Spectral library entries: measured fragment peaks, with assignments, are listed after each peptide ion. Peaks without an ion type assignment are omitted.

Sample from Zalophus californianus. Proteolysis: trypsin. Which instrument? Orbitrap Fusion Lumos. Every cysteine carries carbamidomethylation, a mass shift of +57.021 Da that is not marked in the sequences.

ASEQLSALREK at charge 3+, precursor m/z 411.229
129.102 (0.36) [y1-H2O], 130.086 (0.11) [y1-NH3], 131.081 (0.26) [a2], 147.112 (0.14) [y1]
159.076 (0.15) [b2], 189.087 (0.21) [internal SE-CO], 199.071 (0.08) [internal SE-H2O], 217.082 (0.18) [internal SE]
240.098 (0.21) [internal EQ-H2O], 258.108 (0.14) [internal EQ], 345.140 (0.13) [internal SEQ], 352.208 (0.16) [y6 2+]
408.751 (0.07) [y7 2+], 432.256 (0.12) [y3], 463.775 (0.16) [y8-H2O 2+], 464.269 (0.26) [y8-NH3 2+]
545.340 (0.20) [y4], 616.378 (0.33) [y5], 685.398 (0.07) [y6-H2O], 686.388 (0.08) [y6-NH3]
703.409 (1.00) [y6], 816.492 (0.45) [y7], 927.521 (0.10) [y8-NH3], 944.551 (0.12) [y8]
Assignment confidence: 99%

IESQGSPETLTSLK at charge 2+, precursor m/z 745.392
129.101 (0.45) [y1-H2O], 130.085 (0.11) [y1-NH3], 147.111 (0.28) [y1], 215.137 (0.59) [a2]
216.096 (0.30) [internal SQ], 243.132 (0.51) [b2], 273.117 (0.10) [internal SQG], 310.138 (0.10) [internal PET-H2O]
328.149 (0.10) [internal PET], 347.225 (0.11) [y3], 448.273 (0.24) [y4], 662.399 (0.18) [y6]
888.491 (1.00) [y8], 1032.537 (0.63) [y10], 1247.620 (0.32) [y12]
Assignment confidence: 99%

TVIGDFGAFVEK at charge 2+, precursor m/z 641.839
120.081 (0.03) [F immonium], 129.103 (0.04) [y1-H2O], 147.113 (0.03) [y1], 171.113 (0.03) [internal IG]
173.129 (1.00) [a2], 201.124 (0.43) [b2], 258.146 (0.04) [y2-H2O], 276.133 (0.03) [internal FGA]
276.158 (0.04) [y2], 286.141 (0.06) [internal IGD], 320.126 (0.02) [internal GDF], 375.223 (0.08) [y3]
391.164 (0.02) [internal DFGA], 423.205 (0.03) [internal FGAF], 522.293 (0.13) [y4], 593.332 (0.04) [y5]
650.353 (0.14) [y6], 797.423 (0.18) [y7], 912.450 (0.11) [y8], 951.460 (0.02) [y9-H2O]
969.470 (0.49) [y9], 1082.555 (0.40) [y10]
Assignment confidence: 99%

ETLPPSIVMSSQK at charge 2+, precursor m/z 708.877
129.102 (0.36) [y1-H2O], 130.086 (0.15) [y1-NH3], 147.113 (0.28) [y1], 173.128 (0.12) [internal SI-CO]
185.092 (0.13) [internal PS], 185.165 (0.11) [internal IV-CO], 201.124 (0.19) [internal SI], 213.087 (0.29) [b2-H2O]
213.160 (0.09) [internal IV], 231.098 (0.13) [b2], 326.172 (0.10) [b3-H2O], 449.235 (0.10) [y4]
488.762 (0.15) [y9 2+], 494.298 (0.10) [internal PPSIV], 537.289 (1.00) [y10 2+], 580.279 (0.13) [y5]
679.346 (0.16) [y6], 792.425 (0.09) [y7], 879.464 (0.18) [y8], 976.517 (0.56) [y9]
1073.572 (0.67) [y10]
Assignment confidence: 99%